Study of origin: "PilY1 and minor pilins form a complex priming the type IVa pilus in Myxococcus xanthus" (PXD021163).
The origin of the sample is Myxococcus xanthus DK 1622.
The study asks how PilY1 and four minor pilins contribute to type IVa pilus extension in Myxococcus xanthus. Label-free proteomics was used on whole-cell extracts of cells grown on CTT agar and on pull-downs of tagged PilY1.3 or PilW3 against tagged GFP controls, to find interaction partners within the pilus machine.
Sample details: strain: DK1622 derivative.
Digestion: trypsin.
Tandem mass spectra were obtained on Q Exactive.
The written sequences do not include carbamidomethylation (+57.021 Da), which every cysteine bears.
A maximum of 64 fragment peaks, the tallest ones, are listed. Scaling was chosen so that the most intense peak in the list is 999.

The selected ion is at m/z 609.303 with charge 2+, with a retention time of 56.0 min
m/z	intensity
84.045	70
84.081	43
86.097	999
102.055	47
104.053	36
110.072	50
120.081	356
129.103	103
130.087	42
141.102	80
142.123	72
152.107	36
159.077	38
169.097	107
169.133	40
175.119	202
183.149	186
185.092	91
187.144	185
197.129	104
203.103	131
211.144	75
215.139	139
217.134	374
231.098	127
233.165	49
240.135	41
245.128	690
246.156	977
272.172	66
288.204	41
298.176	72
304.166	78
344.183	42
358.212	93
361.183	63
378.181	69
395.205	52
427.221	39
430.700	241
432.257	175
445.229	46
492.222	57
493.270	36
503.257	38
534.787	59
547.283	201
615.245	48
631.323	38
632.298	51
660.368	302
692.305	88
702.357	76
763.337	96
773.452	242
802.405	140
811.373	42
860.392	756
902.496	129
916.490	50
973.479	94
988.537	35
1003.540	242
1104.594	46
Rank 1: FPIPAAEMN[+0.9840]AR
Probability: 99%
PTMs: deamidation on N9 | Monoisotopic mass: 1216.5910 Da | Backbone bonds with an ion: 8 of 10 | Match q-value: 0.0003 | Protein: Lipoprotein (MXAN_4747, Q1D364) | Species: Myxococcus xanthus | Order not fixed by the main ion series: F1-P2, A6-E7
Annotated peaks: 175.119 = y1, 246.156 = y2, 361.183 = y3, 492.222 = y4, 692.305 = y6, 763.337 = y7, 860.392 = y8, 430.700 = y8++, 973.479 = y9, 245.128 = b2, 358.212 = b3, 217.134 = a2, 141.102 = int(PA-CO), 169.097 = int(PA), 183.149 = int(PI-CO), 211.144 = int(PI), 240.135 = int(PAA), 615.245 = int(PAAEMN[+0.9840]), 84.045 = immonium E-H2O, 86.097 = immonium L/I, 102.055 = immonium E, 104.053 = immonium M, 120.081 = immonium F